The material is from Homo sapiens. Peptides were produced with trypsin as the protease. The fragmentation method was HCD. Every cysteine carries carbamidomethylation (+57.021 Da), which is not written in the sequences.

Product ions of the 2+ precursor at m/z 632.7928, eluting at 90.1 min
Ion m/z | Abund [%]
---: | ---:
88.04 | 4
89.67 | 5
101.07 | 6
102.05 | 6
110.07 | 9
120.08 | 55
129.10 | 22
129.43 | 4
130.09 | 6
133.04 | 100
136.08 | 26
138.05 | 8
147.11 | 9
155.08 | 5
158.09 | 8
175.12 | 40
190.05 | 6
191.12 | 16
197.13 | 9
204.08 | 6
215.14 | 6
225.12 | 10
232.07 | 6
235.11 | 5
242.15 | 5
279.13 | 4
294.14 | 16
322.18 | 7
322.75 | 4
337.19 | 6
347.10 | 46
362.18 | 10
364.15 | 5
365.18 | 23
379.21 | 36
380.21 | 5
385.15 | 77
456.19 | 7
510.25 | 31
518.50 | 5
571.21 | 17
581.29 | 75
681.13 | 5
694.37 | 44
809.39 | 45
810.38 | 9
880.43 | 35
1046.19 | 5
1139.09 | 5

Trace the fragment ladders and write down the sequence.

At charge 2+, a precursor m/z of 632.7928 gives a neutral mass of 1263.571 Da.

y series, read from the C-terminus, beginning at water plus a proton (19.018):
y1 175.12: +156.10 = R
y2 322.18: +147.06 = F
y3 379.21: +57.03 = G
y4 510.25: +131.04 = M
y5 581.29: +71.04 = A
y6 694.37: +113.08 = L/I
y7 809.39: +115.02 = D
y8 880.43: +71.04 = A
Gap from the last y ion to MH+: 384.15 = a gap that this step does not resolve

b series, N-terminal end first, starting from the mass of a proton (1.007):
b? 225.12: +224.11 = a gap that this step does not resolve
b? 385.15: +160.03 = C(+57.02)
b? 456.19: +71.04 = A
b? 571.21: +115.02 = D

What the steps support is (224.11 Da)CADLAMGFR; they leave the rest open. L stands for leucine or isoleucine, which have the same mass.

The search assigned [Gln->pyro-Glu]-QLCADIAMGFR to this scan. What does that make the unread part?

[Gln->pyro-Glu]-QL weighs 224.116, for the gap of 224.11.
The peptide's calculated mass is 1263.574 Da.

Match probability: 99%
Identified fragments: 175.12: y1 +R, 322.18: y2 +F, 379.21: y3 +G, 510.25: y4 +M, 581.29: y5 +A, 694.37: y6 +I, 809.39: y7 +D, 880.43: y8 +A, 225.12: b2 +[Gln->pyro-Glu]-QL, 385.15: b3 +C, 456.19: b4 +A, 571.21: b5 +D, 158.09: y1-NH3, 362.18: y3-NH3, 197.13: a2, 204.08: internal CA-CO, 232.07: internal CA, 347.10: internal CAD, 88.04: imm D, 101.07: imm Q, 120.08: imm F, 133.04: imm C(cam)